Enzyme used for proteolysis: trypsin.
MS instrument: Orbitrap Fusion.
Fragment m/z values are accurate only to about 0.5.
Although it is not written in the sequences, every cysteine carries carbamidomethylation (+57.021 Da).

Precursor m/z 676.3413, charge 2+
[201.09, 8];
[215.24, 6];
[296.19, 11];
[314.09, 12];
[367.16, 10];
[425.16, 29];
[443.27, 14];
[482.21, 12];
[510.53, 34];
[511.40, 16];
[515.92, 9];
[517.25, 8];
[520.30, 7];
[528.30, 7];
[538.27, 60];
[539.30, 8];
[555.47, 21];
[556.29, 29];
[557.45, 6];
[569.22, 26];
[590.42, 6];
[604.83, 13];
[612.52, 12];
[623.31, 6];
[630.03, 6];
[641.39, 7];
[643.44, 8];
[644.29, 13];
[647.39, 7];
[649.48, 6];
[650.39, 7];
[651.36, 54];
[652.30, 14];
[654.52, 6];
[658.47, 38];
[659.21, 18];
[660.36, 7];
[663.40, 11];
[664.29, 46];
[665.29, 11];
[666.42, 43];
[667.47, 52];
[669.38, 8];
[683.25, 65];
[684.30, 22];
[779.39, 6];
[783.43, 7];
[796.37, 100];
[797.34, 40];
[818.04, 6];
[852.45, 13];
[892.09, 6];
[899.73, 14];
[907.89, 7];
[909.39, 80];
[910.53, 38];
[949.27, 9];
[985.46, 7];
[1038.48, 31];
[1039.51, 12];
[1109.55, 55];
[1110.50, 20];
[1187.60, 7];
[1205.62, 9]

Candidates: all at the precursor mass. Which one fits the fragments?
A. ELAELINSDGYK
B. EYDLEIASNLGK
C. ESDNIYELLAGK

Choice A (ELAELINSDGYK).

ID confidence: almost certain, 99%
Annotation:
796.37  y7
909.39  y8
683.25  y6
538.27  b5-18
1109.55  y10
651.36  b6-18
667.47  parent-18^2
797.34  y7 isotope
910.53  y8 isotope
1038.48  y9
425.16  b4-18
556.29  b5
569.22  y5
684.30  y6 isotope
555.47  y10^2
1110.50  y10 isotope
652.30  b6-18 isotope
443.27  b4
852.45  b8-18
314.09  b3
1039.51  y9 isotope
482.21  y4
296.19  b3-18
367.16  y3
1205.62  b11 or y11-17
669.38  b6
539.30  b5-18 isotope
783.43  b7
528.30  a5
985.46  b9
1187.60  b11-18
641.39  a6
215.24  a2
557.45  b5 isotope
779.39  y7-17